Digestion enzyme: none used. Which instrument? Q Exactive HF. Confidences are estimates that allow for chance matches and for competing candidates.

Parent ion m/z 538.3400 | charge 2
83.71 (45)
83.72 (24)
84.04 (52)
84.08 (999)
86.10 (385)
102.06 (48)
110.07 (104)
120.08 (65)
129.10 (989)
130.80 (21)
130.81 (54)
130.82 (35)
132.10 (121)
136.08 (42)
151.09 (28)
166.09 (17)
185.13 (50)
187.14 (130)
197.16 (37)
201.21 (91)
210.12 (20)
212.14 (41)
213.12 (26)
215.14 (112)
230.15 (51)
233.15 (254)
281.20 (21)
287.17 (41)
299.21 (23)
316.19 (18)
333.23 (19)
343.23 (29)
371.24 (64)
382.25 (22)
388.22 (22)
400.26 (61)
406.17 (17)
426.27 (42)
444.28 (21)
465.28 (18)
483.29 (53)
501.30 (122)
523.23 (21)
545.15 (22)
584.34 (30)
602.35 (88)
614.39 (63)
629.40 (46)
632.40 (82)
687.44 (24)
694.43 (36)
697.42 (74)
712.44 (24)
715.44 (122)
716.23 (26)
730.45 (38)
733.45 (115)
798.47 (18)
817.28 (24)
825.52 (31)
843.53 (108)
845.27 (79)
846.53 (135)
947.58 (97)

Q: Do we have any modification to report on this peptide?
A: Nope.

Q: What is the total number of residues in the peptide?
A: Residues: 10.

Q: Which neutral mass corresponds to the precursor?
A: Evaluating 2 × (m/z − 1.00728) gives 1074.665 Da.

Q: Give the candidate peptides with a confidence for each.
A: KTLTGKTITL (confidence 0.99)

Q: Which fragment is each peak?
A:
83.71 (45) unknown
83.72 (24) unknown
84.04 (52) unknown
84.08 (999) imm(K-NH3)
86.10 (385) imm(L/I)
102.06 (48) unknown
110.07 (104) unknown
120.08 (65) unknown
129.10 (989) unknown
130.80 (21) unknown
130.81 (54) unknown
130.82 (35) unknown
132.10 (121) y1
136.08 (42) unknown
151.09 (28) unknown
166.09 (17) unknown
185.13 (50) unknown
187.14 (130) unknown
197.16 (37) unknown
201.21 (91) unknown
210.12 (20) unknown
212.14 (41) b2-H2O
213.12 (26) b2-NH3
215.14 (112) y2-H2O
230.15 (51) b2
233.15 (254) y2
281.20 (21) unknown
287.17 (41) int. TGK
299.21 (23) unknown
316.19 (18) int. TLT
333.23 (19) unknown
343.23 (29) b3
371.24 (64) unknown
382.25 (22) unknown
388.22 (22) int. TGKT
400.26 (61) int. LTGK
406.17 (17) unknown
426.27 (42) b4-H2O
444.28 (21) b4
465.28 (18) y9-H2O++
483.29 (53) b5-H2O
501.30 (122) b5
523.23 (21) unknown
545.15 (22) unknown
584.34 (30) unknown
602.35 (88) unknown
614.39 (63) y6-H2O
629.40 (46) b6
632.40 (82) y6
687.44 (24) unknown
694.43 (36) unknown
697.42 (74) unknown
712.44 (24) b7-H2O
715.44 (122) y7-H2O
716.23 (26) unknown
730.45 (38) b7
733.45 (115) y7
798.47 (18) unknown
817.28 (24) unknown
825.52 (31) b8-H2O
843.53 (108) b8
845.27 (79) unknown
846.53 (135) y8
947.58 (97) y9